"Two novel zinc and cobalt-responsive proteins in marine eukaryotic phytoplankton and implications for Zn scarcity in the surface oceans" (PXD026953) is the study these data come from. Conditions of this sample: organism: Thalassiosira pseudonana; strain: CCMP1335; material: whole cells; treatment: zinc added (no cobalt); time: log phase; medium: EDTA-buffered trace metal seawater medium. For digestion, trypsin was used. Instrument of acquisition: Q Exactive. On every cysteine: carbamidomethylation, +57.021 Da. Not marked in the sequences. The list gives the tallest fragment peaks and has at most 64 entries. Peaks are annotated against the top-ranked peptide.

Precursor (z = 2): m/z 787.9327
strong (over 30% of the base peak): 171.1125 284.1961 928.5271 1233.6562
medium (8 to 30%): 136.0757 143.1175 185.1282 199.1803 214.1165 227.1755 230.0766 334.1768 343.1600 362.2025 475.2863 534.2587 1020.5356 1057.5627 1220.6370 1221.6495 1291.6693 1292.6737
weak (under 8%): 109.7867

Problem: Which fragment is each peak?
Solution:
* 362.2025 = y4
* 475.2863 = y5 +I
* 928.5271 = y9
* 1057.5627 = y10 +E
* 1220.6370 = y11 +Y
* 1291.6693 = y12 +A
* 171.1125 = b2 +VA
* 284.1961 = b3 +I
* 143.1175 = a2
* 185.1282 = int. AI
* 136.0757 = Imm-Y
* 1221.6495 = y11+i
* 1292.6737 = y12+i

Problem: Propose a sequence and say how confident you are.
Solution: VAIAYEPVWAIGTGK
Chance of being right: 0.99

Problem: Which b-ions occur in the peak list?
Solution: b2 and b3.